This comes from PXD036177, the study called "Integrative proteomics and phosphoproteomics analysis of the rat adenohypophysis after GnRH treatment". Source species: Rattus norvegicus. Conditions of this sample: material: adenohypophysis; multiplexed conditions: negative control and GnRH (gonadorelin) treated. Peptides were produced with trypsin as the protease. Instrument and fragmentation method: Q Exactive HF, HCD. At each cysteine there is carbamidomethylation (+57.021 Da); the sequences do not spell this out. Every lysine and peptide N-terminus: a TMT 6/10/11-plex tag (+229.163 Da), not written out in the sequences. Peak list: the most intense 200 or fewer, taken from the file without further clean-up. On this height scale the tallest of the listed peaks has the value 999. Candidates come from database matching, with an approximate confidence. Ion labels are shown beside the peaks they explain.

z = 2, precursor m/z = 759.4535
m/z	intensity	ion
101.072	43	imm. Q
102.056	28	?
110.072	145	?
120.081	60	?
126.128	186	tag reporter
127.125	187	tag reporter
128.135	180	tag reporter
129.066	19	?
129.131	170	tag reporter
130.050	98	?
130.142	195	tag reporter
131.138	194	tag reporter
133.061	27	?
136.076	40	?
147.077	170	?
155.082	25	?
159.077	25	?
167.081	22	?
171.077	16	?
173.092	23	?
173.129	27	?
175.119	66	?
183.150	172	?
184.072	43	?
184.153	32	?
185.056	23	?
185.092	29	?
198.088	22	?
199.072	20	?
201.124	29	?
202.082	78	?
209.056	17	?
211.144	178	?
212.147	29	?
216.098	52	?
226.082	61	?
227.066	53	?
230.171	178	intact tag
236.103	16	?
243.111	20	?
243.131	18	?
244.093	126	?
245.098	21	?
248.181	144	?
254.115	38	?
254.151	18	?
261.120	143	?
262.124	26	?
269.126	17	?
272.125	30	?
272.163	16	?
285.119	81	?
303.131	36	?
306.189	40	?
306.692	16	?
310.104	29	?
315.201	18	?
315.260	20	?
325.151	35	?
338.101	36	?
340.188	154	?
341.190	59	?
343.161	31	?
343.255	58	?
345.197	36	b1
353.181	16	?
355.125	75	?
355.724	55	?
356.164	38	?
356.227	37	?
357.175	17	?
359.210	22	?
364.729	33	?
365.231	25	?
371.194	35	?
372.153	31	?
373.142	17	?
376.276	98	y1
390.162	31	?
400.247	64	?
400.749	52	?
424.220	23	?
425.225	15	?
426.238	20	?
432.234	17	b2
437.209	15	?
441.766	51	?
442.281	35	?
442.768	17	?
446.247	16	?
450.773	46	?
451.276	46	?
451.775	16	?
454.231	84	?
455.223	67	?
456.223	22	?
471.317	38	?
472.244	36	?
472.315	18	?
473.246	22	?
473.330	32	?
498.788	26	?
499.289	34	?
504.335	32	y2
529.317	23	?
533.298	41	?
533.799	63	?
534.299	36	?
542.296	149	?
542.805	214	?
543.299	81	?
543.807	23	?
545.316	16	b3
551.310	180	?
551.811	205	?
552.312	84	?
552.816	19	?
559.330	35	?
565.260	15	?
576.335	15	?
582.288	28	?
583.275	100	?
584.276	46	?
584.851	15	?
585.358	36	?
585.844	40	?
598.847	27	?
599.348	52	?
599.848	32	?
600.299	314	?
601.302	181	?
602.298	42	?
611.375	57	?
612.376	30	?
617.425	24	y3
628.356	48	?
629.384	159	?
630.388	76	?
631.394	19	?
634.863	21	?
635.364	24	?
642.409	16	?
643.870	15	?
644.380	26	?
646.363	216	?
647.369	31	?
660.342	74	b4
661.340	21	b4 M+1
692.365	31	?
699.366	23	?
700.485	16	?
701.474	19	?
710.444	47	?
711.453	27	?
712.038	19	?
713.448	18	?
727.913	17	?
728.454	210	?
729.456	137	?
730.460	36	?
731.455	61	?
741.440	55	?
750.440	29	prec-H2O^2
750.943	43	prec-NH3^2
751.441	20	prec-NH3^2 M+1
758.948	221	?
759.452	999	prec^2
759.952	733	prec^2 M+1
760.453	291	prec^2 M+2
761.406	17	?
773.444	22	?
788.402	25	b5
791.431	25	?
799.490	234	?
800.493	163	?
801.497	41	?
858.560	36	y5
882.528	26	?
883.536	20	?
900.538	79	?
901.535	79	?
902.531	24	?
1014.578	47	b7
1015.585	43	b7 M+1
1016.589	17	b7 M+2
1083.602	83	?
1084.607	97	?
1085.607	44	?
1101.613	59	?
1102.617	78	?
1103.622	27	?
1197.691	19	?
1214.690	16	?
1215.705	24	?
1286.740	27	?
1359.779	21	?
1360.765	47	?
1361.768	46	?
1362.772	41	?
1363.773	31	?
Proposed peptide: DSLDQLLQK
Conf.: 0.90
Calculated monoisotopic mass: 1516.8867 Da | Mass error: +3.8 ppm
Likely co-fragmented peptide: IQASVATNSIASTTVPLENQ/3 at m/z 758.41, with y1 147.08, y2 261.12, y3 390.16, b2 471.32, y5 600.30, b4 629.38, y6 699.37, b5 728.45, b6 799.49, b7 900.54, b9 1101.61, b10 1214.69